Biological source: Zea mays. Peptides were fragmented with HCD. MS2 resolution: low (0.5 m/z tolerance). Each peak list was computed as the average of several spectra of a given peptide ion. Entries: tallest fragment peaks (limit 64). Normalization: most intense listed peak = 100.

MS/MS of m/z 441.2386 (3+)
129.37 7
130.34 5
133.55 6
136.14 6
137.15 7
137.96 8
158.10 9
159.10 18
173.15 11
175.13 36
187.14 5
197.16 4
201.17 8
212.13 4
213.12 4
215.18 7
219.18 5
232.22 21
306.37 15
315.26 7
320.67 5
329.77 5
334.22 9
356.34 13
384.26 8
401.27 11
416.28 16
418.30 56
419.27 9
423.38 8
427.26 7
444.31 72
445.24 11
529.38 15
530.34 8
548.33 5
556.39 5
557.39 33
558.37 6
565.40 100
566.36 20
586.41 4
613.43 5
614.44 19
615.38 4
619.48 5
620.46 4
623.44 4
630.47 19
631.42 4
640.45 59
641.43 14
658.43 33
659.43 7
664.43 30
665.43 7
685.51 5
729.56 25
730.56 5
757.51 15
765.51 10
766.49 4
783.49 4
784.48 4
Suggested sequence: RTGELTVFWGR
Estimated confidence: 99%
Modifications: none; Cleavages seen: 8 of 10; Order not fixed by the main ion series: R1-G3
Fragment matches:
129.37 7 unknown
130.34 5 unknown
133.55 6 unknown
136.14 6 unknown
137.15 7 unknown
137.96 8 unknown
158.10 9 b3++ or y1-NH3+
159.10 18 imm(W)
173.15 11 unknown
175.13 36 y1+
187.14 5 unknown
197.16 4 unknown
201.17 8 unknown
212.13 4 unknown
213.12 4 unknown
215.18 7 y2-NH3+
219.18 5 unknown
232.22 21 y2+
306.37 15 unknown
315.26 7 b3+
320.67 5 unknown
329.77 5 b6++
334.22 9 unknown
356.34 13 unknown
384.26 8 unknown
401.27 11 y3-NH3+
416.28 16 a4+
418.30 56 y3+
419.27 9 y3+ isotope
423.38 8 unknown
427.26 7 b4-NH3+
444.31 72 b4+
445.24 11 b4+ isotope
529.38 15 unknown
530.34 8 unknown
548.33 5 y4-NH3+
556.39 5 unknown
557.39 33 b5+
558.37 6 b5+ isotope
565.40 100 y4+
566.36 20 y4+ isotope
586.41 4 unknown
613.43 5 unknown
614.44 19 unknown
615.38 4 unknown
619.48 5 unknown
620.46 4 unknown
623.44 4 unknown
630.47 19 unknown
631.42 4 unknown
640.45 59 b6-H2O+
641.43 14 b6-H2O+ isotope
658.43 33 b6+
659.43 7 b6+ isotope
664.43 30 y5+
665.43 7 y5+ isotope
685.51 5 unknown
729.56 25 unknown
730.56 5 unknown
757.51 15 b7+
765.51 10 y6+
766.49 4 y6+ isotope
783.49 4 unknown
784.48 4 unknown